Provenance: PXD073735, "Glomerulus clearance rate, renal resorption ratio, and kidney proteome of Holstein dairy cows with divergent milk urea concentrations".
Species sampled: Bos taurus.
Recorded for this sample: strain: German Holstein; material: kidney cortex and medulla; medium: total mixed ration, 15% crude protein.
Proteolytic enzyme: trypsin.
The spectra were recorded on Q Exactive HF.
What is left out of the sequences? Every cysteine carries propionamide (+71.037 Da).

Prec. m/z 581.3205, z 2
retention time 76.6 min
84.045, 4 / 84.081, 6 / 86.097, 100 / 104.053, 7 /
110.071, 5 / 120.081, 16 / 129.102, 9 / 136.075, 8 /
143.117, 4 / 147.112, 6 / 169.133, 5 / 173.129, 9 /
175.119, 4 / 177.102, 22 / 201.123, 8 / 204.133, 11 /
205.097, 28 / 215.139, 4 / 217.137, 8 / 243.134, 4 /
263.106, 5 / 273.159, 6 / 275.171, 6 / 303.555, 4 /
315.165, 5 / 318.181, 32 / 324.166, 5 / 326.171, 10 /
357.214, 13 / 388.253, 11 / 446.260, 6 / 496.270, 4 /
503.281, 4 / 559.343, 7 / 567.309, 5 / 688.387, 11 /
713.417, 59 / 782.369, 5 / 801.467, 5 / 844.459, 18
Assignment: GFIMPLDLGAK [0.99]
Chemical formula: C54H88N12O14S | Theoretical neutral mass: 1160.6264 Da | Intensity explained: 74% | Bonds covered: 7 of 10 | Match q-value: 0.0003 | Source protein: D-2-hydroxyglutarate dehydrogenase, mitochondrial (D2HGDH, Q1JPD3) | Position in protein: 208-218 | Measured neutral mass: 1160.626 Da | Residues the ladder does not order: G1-F2, P5-L6, G9-A10
Labelled peaks:
86.097,imm(L/I)
713.417,y7
318.181,b3
205.097,b2
177.102,a2
844.459,y8
120.081,imm(F)
357.214,y7²⁺
388.253,y4
326.171,internal PLD
129.102,y1-H2O
201.123,y2-NH3
104.053,imm(M)
147.112,y1
84.081,imm(K-NH3)
275.171,y3
567.309,internal PLDLGA
503.281,y5
Likely interfering peptide: VSHVSTGGGASLELLEGK, 3+, precursor 580.97. Ions: y2 204.133, b3 324.166, y4 446.260, y5 559.343, y6 688.387, y7 801.467